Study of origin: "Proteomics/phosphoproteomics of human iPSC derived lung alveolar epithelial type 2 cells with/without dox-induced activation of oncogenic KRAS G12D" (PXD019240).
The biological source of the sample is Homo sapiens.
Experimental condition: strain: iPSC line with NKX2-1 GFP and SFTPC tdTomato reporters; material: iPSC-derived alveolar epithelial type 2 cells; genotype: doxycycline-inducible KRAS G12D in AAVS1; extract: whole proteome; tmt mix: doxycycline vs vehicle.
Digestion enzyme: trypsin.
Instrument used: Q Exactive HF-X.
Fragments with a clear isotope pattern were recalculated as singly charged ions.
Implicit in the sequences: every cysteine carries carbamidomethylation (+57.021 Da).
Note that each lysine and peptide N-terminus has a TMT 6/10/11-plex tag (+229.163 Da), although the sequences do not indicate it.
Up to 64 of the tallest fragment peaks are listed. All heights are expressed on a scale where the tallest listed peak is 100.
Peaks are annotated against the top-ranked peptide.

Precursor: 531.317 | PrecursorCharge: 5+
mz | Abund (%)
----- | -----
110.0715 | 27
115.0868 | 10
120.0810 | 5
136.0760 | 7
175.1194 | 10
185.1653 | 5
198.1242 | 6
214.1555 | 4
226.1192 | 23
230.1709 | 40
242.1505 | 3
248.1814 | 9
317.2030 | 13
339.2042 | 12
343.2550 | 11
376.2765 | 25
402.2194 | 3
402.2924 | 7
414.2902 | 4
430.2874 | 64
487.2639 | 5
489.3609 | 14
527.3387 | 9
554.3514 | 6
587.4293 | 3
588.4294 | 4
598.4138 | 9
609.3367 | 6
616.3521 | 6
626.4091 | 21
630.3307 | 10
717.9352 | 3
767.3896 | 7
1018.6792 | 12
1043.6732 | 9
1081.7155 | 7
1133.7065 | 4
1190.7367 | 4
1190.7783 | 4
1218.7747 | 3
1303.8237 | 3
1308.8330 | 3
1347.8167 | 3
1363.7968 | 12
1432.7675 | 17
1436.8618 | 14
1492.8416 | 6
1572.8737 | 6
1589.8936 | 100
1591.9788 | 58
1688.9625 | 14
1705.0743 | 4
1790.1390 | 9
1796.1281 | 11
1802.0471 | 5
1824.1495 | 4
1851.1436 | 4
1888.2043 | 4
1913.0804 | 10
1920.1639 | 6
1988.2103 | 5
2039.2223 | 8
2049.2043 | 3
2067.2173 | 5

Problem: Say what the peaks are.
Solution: 175.1194 [y1] | 230.1709 [whole tag] | 317.2030 [b1] | 339.2042 [int. PQL] | 402.2924 [a2] | 430.2874 [b2] | 527.3387 [b3] | 598.4138 [a4] | 626.4091 [b4] | 1018.6792 [y4] | 1133.7065 [y5] | 1363.7968 [y7] | 1492.8416 [y8] | 1572.8737 [y9-NH3] | 1589.8936 [y9] | 1688.9625 [y10] | 1802.0471 [y11] | 1913.0804 [y12-NH3]

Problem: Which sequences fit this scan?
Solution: SLPVPQLVPETEDEKKR
Confidence: secure

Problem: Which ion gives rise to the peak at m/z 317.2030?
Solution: m/z 317.2030 is assigned as b1, that is, the first residue (S), charge 1+.